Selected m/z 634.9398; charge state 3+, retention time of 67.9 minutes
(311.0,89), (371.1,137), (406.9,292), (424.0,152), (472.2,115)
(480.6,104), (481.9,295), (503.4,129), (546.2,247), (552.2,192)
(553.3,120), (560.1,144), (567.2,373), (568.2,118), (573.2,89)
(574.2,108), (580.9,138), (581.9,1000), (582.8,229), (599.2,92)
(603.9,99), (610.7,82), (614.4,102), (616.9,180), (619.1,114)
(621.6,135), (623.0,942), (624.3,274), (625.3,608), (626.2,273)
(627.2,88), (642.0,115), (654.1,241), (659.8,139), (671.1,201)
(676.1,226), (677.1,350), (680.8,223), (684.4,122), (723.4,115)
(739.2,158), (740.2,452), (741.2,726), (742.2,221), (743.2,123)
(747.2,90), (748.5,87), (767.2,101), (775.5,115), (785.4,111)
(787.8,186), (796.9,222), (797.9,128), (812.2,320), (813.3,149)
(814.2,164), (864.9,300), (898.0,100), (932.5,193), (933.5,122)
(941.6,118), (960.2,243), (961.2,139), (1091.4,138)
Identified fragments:
- 311.0: b2+
- 406.9: y3+ or y7++
- 424.0: b3+
- 472.2: y8++
- 480.6: b8++
- 546.2: b9++
- 552.2: b4+
- 567.2: y4+
- 568.2: y4+ 13C
- 581.9: b10++ or y10++
- 625.3: b11++
- 654.1: y5+
- 676.1: y12++
- 740.2: b6+ or y13++
- 741.2: y6+
- 742.2: y6+ 13C
- 796.9: y14++
- 812.2: y7+
- 813.3: y7+ 13C
- 814.2: b14++
- 864.9: b15++
- 960.2: b8+
- 961.2: b8+ 13C
- 1091.4: b9+
Peptide: YFLQGMGYMASSC[Carbamidomethyl]MTR
Estimated confidence: almost certain, 99%
Modified residues: carbamidomethylation on C13 | Formula: C81H123N21O24S4 | Monoisotopic mass: 1901.7933 Da | Share of listed intensity explained: 51% | Neutral mass: 1901.798 Da | Order taken from the database: Y1-F2, G5-Y8, C13-M14

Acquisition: The proteins were cleaved with trypsin. Precursors were fragmented using CID. Low-resolution MS/MS; allow 0.5 m/z on fragment masses.